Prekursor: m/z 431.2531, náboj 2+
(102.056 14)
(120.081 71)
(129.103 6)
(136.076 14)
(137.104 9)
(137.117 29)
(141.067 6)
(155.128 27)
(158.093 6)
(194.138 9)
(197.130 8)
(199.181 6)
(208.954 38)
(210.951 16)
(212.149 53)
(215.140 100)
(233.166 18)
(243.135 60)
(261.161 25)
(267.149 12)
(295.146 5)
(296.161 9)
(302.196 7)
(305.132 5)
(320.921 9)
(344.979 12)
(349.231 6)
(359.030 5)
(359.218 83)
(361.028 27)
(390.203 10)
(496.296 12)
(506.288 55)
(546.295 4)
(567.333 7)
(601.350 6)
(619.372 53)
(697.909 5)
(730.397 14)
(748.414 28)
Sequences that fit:
- LEIFFGK(+8.01) | 99%
Error: +3.4 ppm | Share of listed intensity explained: 75% | Bonds covered: 6 of 6 | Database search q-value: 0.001 | Taxon: Homo sapiens | Precursor neutral mass: 860.492 Da | Order not shown by the fragments: none
Explained peaks: imm. E at 102.056; imm. F at 120.081; y1-H2O at 137.117; y1 at 155.128; y2-H2O at 194.138; y2 at 212.149; a2 at 215.140; int IF-CO at 233.166; b2 at 243.135; int IF at 261.161; int FF-CO at 267.149; int FF at 295.146; y3 at 359.218; int EIF at 390.203; y4 at 506.288; y5 at 619.372; y6-H2O at 730.397; y6 at 748.414

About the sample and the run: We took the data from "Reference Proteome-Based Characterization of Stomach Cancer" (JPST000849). The origin of the sample is Homo sapiens. Experimental condition: strain: SNU-16; material: cells; health: stomach cancer; fraction: fraction 6. Digestion enzyme: trypsin. Instrument: Q Exactive, HCD.